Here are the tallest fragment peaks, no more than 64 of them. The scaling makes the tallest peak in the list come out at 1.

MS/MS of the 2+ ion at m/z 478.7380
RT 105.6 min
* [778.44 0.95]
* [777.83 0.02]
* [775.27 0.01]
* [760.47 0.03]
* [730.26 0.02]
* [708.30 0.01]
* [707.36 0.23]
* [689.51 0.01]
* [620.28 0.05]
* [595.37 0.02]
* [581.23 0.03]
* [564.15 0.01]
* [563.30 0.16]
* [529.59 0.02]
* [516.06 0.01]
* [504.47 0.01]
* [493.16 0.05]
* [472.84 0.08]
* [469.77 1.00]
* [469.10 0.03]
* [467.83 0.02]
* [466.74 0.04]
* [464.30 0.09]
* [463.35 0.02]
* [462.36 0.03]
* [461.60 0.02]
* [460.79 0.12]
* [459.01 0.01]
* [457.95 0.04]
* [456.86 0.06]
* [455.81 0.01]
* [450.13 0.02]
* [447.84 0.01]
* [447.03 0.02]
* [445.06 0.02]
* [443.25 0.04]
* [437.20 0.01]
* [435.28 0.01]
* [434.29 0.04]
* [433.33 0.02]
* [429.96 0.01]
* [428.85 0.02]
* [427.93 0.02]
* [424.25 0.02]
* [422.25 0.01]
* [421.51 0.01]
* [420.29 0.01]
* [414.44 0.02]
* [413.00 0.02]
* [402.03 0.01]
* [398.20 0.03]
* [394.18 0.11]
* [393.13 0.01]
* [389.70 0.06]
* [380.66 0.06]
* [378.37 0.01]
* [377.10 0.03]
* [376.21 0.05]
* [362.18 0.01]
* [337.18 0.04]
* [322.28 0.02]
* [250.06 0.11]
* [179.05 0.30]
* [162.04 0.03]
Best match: (+229.16)-YAVGSAC(+57.02)
Conf.: almost certain
Modified residues: a TMT 6/10/11-plex tag on the N-terminus and carbamidomethylation on C7; Theoretical neutral mass: 955.4636 Da; Precursor error: -2.3 ppm; Intensity explained: 73%; Bonds covered: 5 of 6; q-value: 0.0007; Protein: 3-ketoacyl-CoA thiolase, mitochondrial (Acaa2, P13437); Position in protein: 376-382; Cleavage: one end was not made by the enzyme; Stretches of unproven order: Y1-A2
Ions assigned:
* [778.44 0.95] b6+
* [777.83 0.02] unknown
* [775.27 0.01] unknown
* [760.47 0.03] b6-H2O+
* [730.26 0.02] unknown
* [708.30 0.01] b5+ iso1
* [707.36 0.23] b5+
* [689.51 0.01] unknown
* [620.28 0.05] b4+
* [595.37 0.02] unknown
* [581.23 0.03] unknown
* [564.15 0.01] b3+ iso1
* [563.30 0.16] b3+
* [529.59 0.02] unknown
* [516.06 0.01] unknown
* [504.47 0.01] unknown
* [493.16 0.05] y5+
* [472.84 0.08] unknown
* [469.77 1.00] prec-H2O++
* [469.10 0.03] unknown
* [467.83 0.02] unknown
* [466.74 0.04] unknown
* [464.30 0.09] b2+
* [463.35 0.02] unknown
* [462.36 0.03] unknown
* [461.60 0.02] unknown
* [460.79 0.12] unknown
* [459.01 0.01] unknown
* [457.95 0.04] unknown
* [456.86 0.06] unknown
* [455.81 0.01] unknown
* [450.13 0.02] unknown
* [447.84 0.01] unknown
* [447.03 0.02] unknown
* [445.06 0.02] unknown
* [443.25 0.04] unknown
* [437.20 0.01] unknown
* [435.28 0.01] unknown
* [434.29 0.04] unknown
* [433.33 0.02] unknown
* [429.96 0.01] unknown
* [428.85 0.02] unknown
* [427.93 0.02] unknown
* [424.25 0.02] unknown
* [422.25 0.01] unknown
* [421.51 0.01] unknown
* [420.29 0.01] unknown
* [414.44 0.02] unknown
* [413.00 0.02] unknown
* [402.03 0.01] unknown
* [398.20 0.03] unknown
* [394.18 0.11] y4+
* [393.13 0.01] unknown
* [389.70 0.06] unknown
* [380.66 0.06] unknown
* [378.37 0.01] unknown
* [377.10 0.03] unknown
* [376.21 0.05] y4-H2O+
* [362.18 0.01] unknown
* [337.18 0.04] y3+
* [322.28 0.02] unknown
* [250.06 0.11] y2+
* [179.05 0.30] y1+
* [162.04 0.03] y1-NH3+

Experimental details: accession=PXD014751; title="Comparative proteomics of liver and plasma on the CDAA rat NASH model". Organism of origin: Rattus norvegicus. Conditions of this sample: strain: Han Wistar (RjHan:WI); time: 12 weeks on diet; diet: CDAA and CSAA animals mixed in one TMT plex. Digestion: trypsin. Fragment spectra were generated by CID and measured on Orbitrap Fusion Lumos. Fragment tolerance: 0.5 m/z.